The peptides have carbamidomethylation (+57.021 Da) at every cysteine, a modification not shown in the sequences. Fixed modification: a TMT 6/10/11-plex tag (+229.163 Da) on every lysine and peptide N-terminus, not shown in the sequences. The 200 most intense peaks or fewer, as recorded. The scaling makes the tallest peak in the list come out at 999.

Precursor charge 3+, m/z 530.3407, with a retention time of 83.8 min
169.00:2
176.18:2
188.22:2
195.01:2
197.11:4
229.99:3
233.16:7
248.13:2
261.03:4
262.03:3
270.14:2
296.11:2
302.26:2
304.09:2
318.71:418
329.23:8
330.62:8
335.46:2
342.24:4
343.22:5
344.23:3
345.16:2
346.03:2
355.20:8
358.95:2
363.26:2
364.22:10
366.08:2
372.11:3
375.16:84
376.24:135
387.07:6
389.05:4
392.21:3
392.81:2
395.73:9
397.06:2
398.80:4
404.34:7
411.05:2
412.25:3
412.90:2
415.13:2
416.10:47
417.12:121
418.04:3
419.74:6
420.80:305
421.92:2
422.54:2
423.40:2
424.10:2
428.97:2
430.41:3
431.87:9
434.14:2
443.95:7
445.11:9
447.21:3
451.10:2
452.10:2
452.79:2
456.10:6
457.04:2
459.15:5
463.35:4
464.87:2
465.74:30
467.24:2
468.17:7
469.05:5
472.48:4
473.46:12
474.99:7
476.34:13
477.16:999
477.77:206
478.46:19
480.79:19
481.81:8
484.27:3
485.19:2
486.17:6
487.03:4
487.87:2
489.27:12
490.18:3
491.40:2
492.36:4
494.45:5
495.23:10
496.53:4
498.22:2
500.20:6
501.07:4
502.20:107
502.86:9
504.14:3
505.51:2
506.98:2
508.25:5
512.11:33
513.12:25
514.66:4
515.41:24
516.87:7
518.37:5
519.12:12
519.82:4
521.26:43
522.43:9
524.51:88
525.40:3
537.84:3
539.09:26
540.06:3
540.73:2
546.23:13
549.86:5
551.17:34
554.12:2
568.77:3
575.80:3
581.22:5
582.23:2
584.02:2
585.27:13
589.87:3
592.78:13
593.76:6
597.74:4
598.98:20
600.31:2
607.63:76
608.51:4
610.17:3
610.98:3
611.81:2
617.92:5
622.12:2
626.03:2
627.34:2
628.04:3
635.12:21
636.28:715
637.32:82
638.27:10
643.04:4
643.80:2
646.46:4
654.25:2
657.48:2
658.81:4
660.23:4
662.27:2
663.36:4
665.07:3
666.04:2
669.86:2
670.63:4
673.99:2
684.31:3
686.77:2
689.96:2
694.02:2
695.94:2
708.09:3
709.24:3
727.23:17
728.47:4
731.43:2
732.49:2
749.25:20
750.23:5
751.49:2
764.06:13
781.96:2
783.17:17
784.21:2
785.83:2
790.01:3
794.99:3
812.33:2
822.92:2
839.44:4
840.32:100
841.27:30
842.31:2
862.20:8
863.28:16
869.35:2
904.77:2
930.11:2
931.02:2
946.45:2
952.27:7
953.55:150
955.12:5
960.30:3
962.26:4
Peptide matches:
1. LPTSVLLPYK: 98%
Monoisotopic mass: 1588.0006 Da
Intensity explained: 68%
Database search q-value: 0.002
Species: Mus musculus
Neutral mass: 1588.000 Da
Interpreted peaks: 318.71 y3^2, 375.16 y4^2, 376.24 y1, 420.80 b6^2, 477.16 b7^2, 521.26 y2-H2O, 522.43 y2-H2O iso1, 539.09 y2, 540.06 y2 iso1, 607.63 b9^2, 636.28 y3, 637.32 y3 iso1, 840.32 b6, 841.27 b6 iso1, 953.55 b7

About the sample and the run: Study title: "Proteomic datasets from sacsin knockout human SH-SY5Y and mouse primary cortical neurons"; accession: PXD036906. The origin of the sample is Mus musculus. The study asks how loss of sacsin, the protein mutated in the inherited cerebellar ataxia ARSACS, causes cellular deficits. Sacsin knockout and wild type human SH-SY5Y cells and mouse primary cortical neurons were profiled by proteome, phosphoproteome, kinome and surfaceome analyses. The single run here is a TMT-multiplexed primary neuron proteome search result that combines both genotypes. The protease here was trypsin. Spectra were acquired by CID fragmentation. The fragment scans are low resolution (about ±0.5 m/z).